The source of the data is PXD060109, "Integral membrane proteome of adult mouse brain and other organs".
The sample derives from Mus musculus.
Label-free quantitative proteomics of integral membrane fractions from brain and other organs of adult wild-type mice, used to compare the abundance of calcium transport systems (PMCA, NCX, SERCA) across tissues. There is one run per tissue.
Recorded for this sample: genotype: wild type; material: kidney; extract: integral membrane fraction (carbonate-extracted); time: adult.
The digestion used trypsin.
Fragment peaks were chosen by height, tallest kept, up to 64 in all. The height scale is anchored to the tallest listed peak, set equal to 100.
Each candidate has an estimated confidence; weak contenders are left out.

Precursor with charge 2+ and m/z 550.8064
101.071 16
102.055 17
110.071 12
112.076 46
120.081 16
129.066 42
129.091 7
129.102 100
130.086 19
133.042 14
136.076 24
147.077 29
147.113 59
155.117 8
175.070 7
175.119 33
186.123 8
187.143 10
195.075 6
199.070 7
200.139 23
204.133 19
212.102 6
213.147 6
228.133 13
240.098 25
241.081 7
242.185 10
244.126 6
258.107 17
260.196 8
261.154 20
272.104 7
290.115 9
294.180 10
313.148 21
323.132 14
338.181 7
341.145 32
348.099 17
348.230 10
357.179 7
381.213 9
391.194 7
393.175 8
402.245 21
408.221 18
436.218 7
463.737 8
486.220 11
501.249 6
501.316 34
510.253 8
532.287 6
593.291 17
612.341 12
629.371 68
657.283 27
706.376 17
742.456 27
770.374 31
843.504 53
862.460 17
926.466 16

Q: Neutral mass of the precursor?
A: 1099.598 Da, where the mass equals 2 times (m/z − 1.00728).

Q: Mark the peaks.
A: y1+ (175.119); y3+ (402.245); y4+ (501.316); y5+ (629.371); y6+ (742.456); y7+ (843.504); b2+ (258.107); y5-NH3+ (612.341); b2-H2O+ (240.098); b2-NH3+ (241.081); b3-H2O+ (341.145); a1+ (102.055); Imm-Q (101.071)

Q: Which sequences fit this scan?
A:
1. EQTLQVQVR | very strong

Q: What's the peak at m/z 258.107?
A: The peak at m/z 258.107 is assigned to b2+, which represents the first 2 residues (EQ), charge 1+.

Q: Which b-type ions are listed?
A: b2.

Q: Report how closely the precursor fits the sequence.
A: Referenced to the computed m/z of 550.8066, the error is -0.3 ppm.